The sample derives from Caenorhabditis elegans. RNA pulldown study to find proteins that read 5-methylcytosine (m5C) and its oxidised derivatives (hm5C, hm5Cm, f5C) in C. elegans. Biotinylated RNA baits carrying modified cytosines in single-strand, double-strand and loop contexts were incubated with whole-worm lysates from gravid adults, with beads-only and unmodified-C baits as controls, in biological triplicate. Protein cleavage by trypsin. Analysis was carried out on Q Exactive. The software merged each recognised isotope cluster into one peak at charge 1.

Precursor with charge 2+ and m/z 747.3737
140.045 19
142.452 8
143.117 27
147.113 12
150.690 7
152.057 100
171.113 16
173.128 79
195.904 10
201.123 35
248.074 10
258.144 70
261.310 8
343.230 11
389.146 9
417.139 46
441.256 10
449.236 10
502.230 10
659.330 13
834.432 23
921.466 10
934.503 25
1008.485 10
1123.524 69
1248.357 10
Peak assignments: 147.113: y1, 449.236: y4, 834.432: y8, 921.466: y9, 1123.524: y11, 201.123: b2, 258.144: b3, 173.128: a2, 143.117: internal LG-CO, 171.113: internal LG
Candidates:
* SLGIDSSSLNANTSK 0.99
Modifications: none
Elemental formula: C60H104N18O26
Precursor mass error: -2.7 ppm
Backbone bonds with an ion: 7 of 14
Source protein: Putative ATP-dependent DNA helicase Q1 (K02F3.12, Q9TXJ8)
Organism: Caenorhabditis elegans
Observed mass: 1492.733 Da